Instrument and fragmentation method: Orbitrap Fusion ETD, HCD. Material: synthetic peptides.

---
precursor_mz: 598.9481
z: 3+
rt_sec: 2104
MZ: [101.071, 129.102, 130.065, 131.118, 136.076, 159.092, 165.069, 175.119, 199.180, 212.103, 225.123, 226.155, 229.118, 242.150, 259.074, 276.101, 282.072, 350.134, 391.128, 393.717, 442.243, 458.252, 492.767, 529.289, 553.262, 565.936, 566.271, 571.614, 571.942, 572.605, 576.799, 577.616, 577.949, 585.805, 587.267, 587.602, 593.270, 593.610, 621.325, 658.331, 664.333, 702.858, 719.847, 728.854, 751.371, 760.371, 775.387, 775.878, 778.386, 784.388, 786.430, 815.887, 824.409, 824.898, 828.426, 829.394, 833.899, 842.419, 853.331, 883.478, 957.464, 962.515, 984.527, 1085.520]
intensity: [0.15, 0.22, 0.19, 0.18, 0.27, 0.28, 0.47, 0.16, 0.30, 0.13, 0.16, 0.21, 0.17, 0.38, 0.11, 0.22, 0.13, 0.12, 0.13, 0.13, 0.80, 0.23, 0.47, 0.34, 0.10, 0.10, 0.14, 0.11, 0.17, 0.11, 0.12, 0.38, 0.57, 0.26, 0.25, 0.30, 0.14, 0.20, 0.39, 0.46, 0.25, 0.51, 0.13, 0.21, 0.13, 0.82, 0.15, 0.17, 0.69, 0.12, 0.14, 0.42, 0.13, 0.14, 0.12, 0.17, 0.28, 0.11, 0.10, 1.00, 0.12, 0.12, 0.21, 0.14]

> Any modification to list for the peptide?
Yes, specifically oxidation on M1.

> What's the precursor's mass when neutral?
1793.822 Da, which is the difference m/z − 1.00728 multiplied by 3.

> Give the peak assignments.
175.119 = y1, 458.252 = y3, 529.289 = y4, 658.331 = y5, 786.430 = y6, 393.717 = y6++, 883.478 = y7, 442.243 = y7++, 984.527 = y8, 492.767 = y8++, 585.805 = y9++, 621.325 = y10++, 702.858 = y11++, 760.371 = y12++, 276.101 = b2, 391.128 = b3, 576.799 = y9-H2O++, 751.371 = y12-H2O++, 815.887 = y13-NH3++, 212.103 = b2-CH4SO, 259.074 = b2-NH3, 577.616 = p-CH4SO+++, 593.270 = p-NH3+++, 226.155 = int(PK), 350.134 = int(DYA), 101.071 = immonium Q, 136.076 = immonium Y, 159.092 = immonium W, 577.949 = p-CH4SO+++ isotope, 593.610 = p-NH3+++ isotope

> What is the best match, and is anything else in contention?
* M[Oxidation]QDYAWTPKEAPWR | very high, 99%

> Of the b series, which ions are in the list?
b2 and b3.

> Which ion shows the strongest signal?
Ion y7 is the peak at m/z 883.478: the last 7 residues (PKEAPWR), charge 1+.

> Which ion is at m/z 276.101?
m/z 276.101 = b2; the first 2 residues (MQ), charge 1+.